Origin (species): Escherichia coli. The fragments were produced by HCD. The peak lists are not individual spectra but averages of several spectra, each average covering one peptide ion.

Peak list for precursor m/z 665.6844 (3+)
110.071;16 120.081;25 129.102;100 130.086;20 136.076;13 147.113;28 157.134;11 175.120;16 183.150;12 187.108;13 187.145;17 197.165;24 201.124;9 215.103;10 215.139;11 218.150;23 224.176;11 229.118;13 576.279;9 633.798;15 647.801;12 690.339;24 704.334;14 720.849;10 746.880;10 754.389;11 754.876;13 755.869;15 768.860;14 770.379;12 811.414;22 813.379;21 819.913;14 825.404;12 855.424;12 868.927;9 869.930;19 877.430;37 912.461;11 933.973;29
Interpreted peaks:
120.081 → imm. F
129.102 → y1-H2O+
130.086 → y1-NH3+
147.113 → y1+
201.124 → y2-NH3+
218.150 → y2+
224.176 → b2-H2O+
690.339 → y6-H2O+
720.849 → y12++
770.379 → y13++
811.414 → y14-NH3++
819.913 → y14++
855.424 → y7+
868.927 → y15-NH3++
877.430 → y15++
933.973 → y16++
Peptide matches:
1. KLDVVTQVC[+57.0215]PFPLIEAK + a potassium ion in place of a proton (+37.956 Da) (site open), confident
Protein match: Putative sulfur carrier protein TsuB (tsuB, P33014)
Residues: 5-21